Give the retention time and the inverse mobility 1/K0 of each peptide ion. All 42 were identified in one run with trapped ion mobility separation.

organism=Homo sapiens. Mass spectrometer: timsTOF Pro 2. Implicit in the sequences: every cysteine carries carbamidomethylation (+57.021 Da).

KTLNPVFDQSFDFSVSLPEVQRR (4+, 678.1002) RT 34.4 min; 1/K0 = 0.925
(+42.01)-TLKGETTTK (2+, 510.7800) RT 6.1 min; 1/K0 = 0.856
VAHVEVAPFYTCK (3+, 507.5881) RT 19.7 min; 1/K0 = 0.777
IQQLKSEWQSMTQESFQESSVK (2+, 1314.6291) RT 25.5 min; 1/K0 = 1.316
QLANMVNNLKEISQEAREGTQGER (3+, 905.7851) RT 27.3 min; 1/K0 = 1.105
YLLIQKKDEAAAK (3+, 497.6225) RT 11.1 min; 1/K0 = 0.768
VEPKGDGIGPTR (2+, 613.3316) RT 7.6 min; 1/K0 = 0.897
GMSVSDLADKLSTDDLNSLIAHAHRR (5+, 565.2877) RT 32.7 min; 1/K0 = 0.822
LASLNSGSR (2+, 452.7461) RT 7.9 min; 1/K0 = 0.774
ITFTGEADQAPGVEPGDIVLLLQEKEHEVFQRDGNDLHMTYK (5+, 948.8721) RT 40.3 min; 1/K0 = 1.067
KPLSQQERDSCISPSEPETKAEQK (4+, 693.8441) RT 9.3 min; 1/K0 = 0.930
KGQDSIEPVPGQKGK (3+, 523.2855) RT 7.1 min; 1/K0 = 0.788
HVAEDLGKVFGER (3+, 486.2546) RT 18.5 min; 1/K0 = 0.816
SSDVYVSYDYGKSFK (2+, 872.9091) RT 19.1 min; 1/K0 = 1.166
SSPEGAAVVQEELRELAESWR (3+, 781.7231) RT 40.9 min; 1/K0 = 0.923
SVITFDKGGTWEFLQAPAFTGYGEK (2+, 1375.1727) RT 38.1 min; 1/K0 = 1.363
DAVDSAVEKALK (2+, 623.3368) RT 13.2 min; 1/K0 = 0.964
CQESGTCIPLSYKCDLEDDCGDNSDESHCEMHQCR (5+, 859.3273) RT 19.2 min; 1/K0 = 1.007
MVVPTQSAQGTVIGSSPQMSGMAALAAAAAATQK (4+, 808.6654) RT 37.5 min; 1/K0 = 1.068
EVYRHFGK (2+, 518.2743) RT 6.3 min; 1/K0 = 0.839
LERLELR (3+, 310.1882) RT 13.5 min; 1/K0 = 0.687
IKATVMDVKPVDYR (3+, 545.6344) RT 17.2 min; 1/K0 = 0.835
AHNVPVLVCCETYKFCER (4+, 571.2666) RT 21.7 min; 1/K0 = 0.830
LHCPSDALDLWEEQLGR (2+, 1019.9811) RT 32.4 min; 1/K0 = 1.165
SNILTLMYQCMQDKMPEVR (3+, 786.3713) RT 40.5 min; 1/K0 = 0.898
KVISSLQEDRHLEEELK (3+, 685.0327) RT 16.6 min; 1/K0 = 0.900
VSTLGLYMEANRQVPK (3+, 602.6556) RT 23.6 min; 1/K0 = 0.868
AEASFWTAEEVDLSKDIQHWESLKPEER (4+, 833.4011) RT 38.9 min; 1/K0 = 1.016
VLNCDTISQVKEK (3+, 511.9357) RT 12.9 min; 1/K0 = 0.818
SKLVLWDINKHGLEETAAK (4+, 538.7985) RT 23.1 min; 1/K0 = 0.830
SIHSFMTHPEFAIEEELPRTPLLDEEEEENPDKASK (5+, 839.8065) RT 33.3 min; 1/K0 = 1.055
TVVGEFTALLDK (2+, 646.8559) RT 35.0 min; 1/K0 = 0.939
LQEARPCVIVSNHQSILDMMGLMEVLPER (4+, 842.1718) RT 41.3 min; 1/K0 = 0.931
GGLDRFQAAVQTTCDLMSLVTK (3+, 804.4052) RT 41.9 min; 1/K0 = 0.915
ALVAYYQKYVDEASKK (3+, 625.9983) RT 21.8 min; 1/K0 = 0.870
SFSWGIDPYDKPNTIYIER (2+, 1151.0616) RT 31.7 min; 1/K0 = 1.240
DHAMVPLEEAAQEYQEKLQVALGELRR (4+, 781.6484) RT 41.8 min; 1/K0 = 0.982
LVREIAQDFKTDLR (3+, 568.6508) RT 21.7 min; 1/K0 = 0.832
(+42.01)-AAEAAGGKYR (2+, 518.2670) RT 8.5 min; 1/K0 = 0.865
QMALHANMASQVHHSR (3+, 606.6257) RT 9.5 min; 1/K0 = 0.889
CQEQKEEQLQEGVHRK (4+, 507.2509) RT 6.4 min; 1/K0 = 0.736
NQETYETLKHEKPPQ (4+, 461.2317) RT 10.1 min; 1/K0 = 0.765